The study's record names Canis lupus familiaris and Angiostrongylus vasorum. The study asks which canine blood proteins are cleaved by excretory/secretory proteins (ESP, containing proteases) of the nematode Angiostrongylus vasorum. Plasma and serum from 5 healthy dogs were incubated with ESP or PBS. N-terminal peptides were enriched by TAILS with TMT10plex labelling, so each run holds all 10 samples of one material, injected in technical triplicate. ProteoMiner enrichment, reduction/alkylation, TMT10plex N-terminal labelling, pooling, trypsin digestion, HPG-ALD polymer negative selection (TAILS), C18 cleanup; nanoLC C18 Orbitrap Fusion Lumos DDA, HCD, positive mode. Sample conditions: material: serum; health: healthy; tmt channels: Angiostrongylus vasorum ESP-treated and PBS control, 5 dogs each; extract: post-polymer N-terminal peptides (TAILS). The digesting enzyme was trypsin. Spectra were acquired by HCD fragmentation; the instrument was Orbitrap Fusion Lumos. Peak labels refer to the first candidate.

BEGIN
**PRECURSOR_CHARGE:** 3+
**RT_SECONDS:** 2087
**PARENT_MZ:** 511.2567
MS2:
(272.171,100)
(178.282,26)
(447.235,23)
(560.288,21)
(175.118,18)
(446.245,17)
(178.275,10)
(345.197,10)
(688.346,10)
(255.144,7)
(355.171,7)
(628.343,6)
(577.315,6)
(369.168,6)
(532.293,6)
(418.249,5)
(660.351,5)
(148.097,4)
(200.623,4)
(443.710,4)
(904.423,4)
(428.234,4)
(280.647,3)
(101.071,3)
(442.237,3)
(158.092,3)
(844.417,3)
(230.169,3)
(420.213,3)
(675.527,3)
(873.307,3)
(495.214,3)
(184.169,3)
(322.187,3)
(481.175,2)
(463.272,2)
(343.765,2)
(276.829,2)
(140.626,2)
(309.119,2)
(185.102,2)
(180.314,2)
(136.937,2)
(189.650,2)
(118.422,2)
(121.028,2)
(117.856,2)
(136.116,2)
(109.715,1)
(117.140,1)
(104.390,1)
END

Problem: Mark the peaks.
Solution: y2 = 272.171, b3 = 560.288, y1 = 175.118, b2 = 446.245, b1 = 345.197, b4 = 688.346, y2-NH3 = 255.144, y5 = 628.343, a3 = 532.293, a2 = 418.249, a4 = 660.351, b6 = 904.423, b2-H2O = 428.234, imm(Q) = 101.071, y1-NH3 = 158.092, y7 = 844.417, intact tag = 230.169

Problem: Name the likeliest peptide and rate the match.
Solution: [+229.1629]-DTNQTDQIDPR
Match probability: 0.99

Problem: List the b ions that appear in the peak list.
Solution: b1, b2, b3, b4 and b6.

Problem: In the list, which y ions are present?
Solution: y1, y2, y5 and y7.

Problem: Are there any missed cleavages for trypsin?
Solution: None present.